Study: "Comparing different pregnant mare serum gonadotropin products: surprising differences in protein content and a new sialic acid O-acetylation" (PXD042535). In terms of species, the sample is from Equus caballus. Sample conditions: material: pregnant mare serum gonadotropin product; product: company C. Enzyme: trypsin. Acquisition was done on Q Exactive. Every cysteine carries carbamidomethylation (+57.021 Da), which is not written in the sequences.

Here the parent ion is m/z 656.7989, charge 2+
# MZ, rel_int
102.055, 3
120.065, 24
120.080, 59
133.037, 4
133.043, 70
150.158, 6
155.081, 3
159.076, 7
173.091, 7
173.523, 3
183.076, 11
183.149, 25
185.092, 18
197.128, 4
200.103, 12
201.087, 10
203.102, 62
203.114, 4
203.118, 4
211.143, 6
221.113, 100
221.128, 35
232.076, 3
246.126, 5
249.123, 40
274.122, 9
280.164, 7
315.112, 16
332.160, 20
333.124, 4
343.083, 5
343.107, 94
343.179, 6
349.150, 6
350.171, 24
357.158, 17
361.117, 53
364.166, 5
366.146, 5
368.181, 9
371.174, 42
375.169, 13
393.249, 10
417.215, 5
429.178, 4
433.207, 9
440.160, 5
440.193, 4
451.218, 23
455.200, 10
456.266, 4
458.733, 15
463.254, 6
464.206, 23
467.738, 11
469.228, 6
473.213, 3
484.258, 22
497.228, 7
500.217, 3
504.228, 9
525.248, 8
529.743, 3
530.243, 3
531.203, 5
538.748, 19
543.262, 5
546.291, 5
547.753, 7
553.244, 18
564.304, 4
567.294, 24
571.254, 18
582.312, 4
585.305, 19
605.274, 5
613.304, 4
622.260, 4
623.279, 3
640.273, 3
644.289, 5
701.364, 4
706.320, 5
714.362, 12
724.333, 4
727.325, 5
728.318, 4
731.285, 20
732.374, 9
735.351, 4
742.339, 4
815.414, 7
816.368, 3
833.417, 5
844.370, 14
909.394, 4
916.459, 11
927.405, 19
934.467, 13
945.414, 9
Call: EACPICITFTT
Est. probability: 0.99
Elemental formula: C56H89N13O19S2 | Monoisotopic mass: 1311.5839 Da | Intensity explained: 70% | Bonds covered: 8 of 10 | Protein match: Lutropin/choriogonadotropin subunit beta (LHB, P08751) | Location: 41-51 | Species: Equus caballus | Observed mass: 1311.583 Da
Labelled peaks:
y2: 221.113
b3-H2O: 343.107
immonium C(cam): 133.043
y2-H2O: 203.102
immonium F: 120.080
b3: 361.117
internal-CPI: 371.174
internal-TF: 249.123
internal-TF-CO: 221.128
internal-PI-CO: 183.149
y3-H2O: 350.171
y1: 120.065
y4-H2O: 451.218
internal-PICI: 484.258
b6: 731.285
internal-PICIT: 585.305
b8-H2O: 927.405
b5: 571.254
b5-H2O: 553.244
internal-CIT-H2O: 357.158
b7: 844.370
y8-H2O: 934.467
internal-CIT: 375.169
b2-H2O: 183.076
b2: 201.087
b8: 945.414
internal-IC: 274.122
internal-PICITF: 732.374
y3: 368.181
a2: 173.091
y4: 469.228
internal-ITFT: 463.254
internal-PI: 211.143
b4-H2O: 440.160
internal-IC-CO: 246.126
a5: 543.262
internal-CPIC: 531.203
y6-H2O: 724.333
y6: 742.339
y5: 582.312
a3: 333.124
y5-H2O: 564.304
a1: 102.055
a7: 816.368
internal-AC: 232.076